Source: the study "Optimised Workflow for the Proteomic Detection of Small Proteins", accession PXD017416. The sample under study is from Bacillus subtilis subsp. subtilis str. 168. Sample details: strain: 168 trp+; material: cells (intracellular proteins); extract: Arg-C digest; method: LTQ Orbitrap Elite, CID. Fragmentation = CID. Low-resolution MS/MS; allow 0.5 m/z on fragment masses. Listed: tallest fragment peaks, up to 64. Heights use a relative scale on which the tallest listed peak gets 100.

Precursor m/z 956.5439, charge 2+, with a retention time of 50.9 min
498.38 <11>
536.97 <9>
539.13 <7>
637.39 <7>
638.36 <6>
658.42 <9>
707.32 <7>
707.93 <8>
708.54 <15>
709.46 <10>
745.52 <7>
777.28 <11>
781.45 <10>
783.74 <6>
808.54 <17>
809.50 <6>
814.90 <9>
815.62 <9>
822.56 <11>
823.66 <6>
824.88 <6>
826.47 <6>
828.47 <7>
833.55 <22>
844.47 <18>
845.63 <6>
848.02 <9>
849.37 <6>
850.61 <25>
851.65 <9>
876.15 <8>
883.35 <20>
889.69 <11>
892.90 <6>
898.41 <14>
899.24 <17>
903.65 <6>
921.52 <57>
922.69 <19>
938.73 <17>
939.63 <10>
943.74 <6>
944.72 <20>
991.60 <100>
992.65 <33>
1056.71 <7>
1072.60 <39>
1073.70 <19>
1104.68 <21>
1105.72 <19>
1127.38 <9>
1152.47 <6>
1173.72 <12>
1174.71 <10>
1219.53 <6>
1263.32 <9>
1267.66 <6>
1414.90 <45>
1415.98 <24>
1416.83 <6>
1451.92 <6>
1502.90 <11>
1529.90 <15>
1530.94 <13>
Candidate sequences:
#1 VIAVDPNVIPLGSKVYVE, 99%
PTMs: none
Molecular formula: C89H146N20O26
Error: +0.8 ppm
Matched intensity: 52%
Cleavages seen: 10 of 17
Taxon: Bacillus subtilis
Precursor neutral mass: 1911.073 Da
Order taken from the database: V1-I2, A3-V4, P6-N7, P10-L11, G12-S13, K14-V15, V17-E18
Fragment annotation:
| m/z | ion |
|---|---|
| 991.60 | y9 |
| 921.52 | b9 |
| 1414.90 | y13 |
| 992.65 | y9 13C |
| 850.61 | y16++ |
| 1415.98 | y13 13C |
| 833.55 | b16++ |
| 1104.68 | y10 |
| 922.69 | b9 13C |
| 1105.72 | y10 13C |
| 808.54 | b8 |
| 1529.90 | y14 |
| 1530.94 | y14 13C |
| 1502.90 | b15 |
| 498.38 | b5 |
| 781.45 | y7 |
| 709.46 | b7 |
| 707.93 | y13++ |
| 637.39 | y5 |
| 809.50 | b8 13C |
| 903.65 | b9-H2O |